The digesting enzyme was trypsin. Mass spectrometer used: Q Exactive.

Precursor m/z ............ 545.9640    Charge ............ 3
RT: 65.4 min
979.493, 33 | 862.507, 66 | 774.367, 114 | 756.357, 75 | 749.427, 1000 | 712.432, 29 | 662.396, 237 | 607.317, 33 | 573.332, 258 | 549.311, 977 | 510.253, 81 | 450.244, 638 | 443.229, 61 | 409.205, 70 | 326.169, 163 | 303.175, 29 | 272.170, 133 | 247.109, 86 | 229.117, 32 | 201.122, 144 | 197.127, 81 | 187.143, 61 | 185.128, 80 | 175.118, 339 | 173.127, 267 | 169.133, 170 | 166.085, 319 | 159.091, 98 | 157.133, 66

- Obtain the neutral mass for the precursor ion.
  1634.870 Da; that is (m/z − 1.00728) times 3.

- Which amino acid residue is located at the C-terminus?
  It is arginine (R).

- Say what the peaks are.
  y1 +R (175.118), y2 +Q (303.175), y3 +F (450.244), y4 +V (549.311), y5 +I (662.396), y6 +S (749.427), y7 +I (862.507), b2 +VM[+15.9949] (247.109), b4 +PV (443.229), b7 +ETT (774.367), b7-H2O (756.357), internal-PV-CO (169.133), internal-IS-CO (173.127), internal-PV (197.127), internal-IS (201.122), internal-VE (229.117), internal-PVE (326.169)

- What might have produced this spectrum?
  * VM[+15.9949]PVETTISIVFQR | very high